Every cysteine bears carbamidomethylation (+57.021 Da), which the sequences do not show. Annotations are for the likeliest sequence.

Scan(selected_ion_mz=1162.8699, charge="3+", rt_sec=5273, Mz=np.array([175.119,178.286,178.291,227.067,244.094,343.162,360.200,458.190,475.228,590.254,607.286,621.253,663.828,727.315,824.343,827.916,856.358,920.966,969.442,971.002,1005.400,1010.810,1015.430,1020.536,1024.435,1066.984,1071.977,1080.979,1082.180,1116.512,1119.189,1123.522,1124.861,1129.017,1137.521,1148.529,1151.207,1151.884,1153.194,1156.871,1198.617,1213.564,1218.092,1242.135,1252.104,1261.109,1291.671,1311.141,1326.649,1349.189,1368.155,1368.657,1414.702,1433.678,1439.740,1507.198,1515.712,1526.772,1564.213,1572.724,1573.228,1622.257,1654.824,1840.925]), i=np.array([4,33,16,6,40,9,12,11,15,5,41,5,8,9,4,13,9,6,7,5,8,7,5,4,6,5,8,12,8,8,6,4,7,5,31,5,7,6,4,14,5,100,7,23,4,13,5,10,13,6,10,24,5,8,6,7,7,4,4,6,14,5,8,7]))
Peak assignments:
y_10: 1213.56
y_10^2: 607.29
b_2: 244.09
y_25^2 M+1: 1368.66
y_23^2: 1242.14
y_4: 475.23
y_28^2 M+1: 1573.23
p-18^3: 1156.87
y_15^2: 827.92
y_11: 1326.65
y_3: 360.20
b_4: 458.19
y_25^2: 1368.16
y_6: 727.32
y_7: 856.36
b_3: 343.16
y_11^2: 663.83
y_9: 1116.51
y_15: 1654.82
y_26^2: 1433.68
y_8: 969.44
y_17: 1840.93
y_28^2: 1572.72
y_17^2: 920.97
b_2-17: 227.07
y_12: 1439.74
y_22^2: 1198.62
y_24^2: 1291.67
b_5: 621.25
y_5: 590.25
y_29^2: 1622.26
y_13: 1526.77
b_28^2: 1564.21
y_1: 175.12
Sequences that fit:
- DQVDYMDVSTQQVVSVGASLIPFLEHDDANR and a calcium ion in place of two protons (+37.947 Da), position not fixed by the fragments (prob. 90%)
Protein's organism: Escherichia coli; Precursor neutral mass: 3485.588 Da

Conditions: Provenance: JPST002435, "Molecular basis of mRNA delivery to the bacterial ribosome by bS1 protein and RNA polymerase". The sample was prepared from Escherichia coli. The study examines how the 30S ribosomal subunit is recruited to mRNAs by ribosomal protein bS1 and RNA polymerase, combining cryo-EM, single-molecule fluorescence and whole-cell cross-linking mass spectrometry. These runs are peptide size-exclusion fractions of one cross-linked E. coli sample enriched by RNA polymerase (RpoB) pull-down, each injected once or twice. Sample conditions: fraction: peptide SEC fraction 6. Enzymatic digestion was performed using trypsin. How were the spectra acquired? On Orbitrap Fusion Lumos, using HCD.